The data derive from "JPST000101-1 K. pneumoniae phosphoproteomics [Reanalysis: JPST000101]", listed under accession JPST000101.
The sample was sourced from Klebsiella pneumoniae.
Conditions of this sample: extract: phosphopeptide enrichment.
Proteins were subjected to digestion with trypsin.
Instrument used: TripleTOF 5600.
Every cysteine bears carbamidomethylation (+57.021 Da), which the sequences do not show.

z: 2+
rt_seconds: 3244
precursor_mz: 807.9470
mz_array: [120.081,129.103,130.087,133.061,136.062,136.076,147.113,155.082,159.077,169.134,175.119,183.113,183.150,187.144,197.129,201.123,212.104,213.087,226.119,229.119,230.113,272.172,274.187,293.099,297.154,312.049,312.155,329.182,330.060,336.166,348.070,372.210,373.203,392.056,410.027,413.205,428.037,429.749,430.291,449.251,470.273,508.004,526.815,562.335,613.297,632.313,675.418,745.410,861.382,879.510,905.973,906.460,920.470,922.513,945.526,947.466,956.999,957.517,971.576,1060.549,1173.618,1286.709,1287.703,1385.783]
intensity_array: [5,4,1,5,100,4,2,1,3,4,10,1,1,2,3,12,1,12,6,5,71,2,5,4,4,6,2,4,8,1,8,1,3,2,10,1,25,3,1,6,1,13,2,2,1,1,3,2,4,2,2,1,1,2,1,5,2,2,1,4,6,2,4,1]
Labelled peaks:
- 133.061: y1
- 201.123: a2
- 212.104: y2-H2O
- 213.087: y2-NH3
- 229.119: b2
- 230.113: y2
- 297.154: PQA internal
- 312.155: y3-NH3
- 329.182: y3
- 336.166: PTH internal
- 413.205: b4
- 449.251: PTHI internal
- 562.335: PTHIL internal
- 632.313: PQAPTH internal
- 675.418: PTHILI internal
- 947.466: b9
- 1060.549: b10
- 1173.618: b11
- 1286.709: b12
- 1385.783: b13
Interpretation: DISPQAPTHILIVPN
Match confidence: 0.98
Modifications: none; Precursor mass error: +1.1 ppm; Share of listed intensity explained: 36%; Bond coverage: 8 of 14; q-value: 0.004; Species: Klebsiella pneumoniae; Cleavage: one end was not made by the enzyme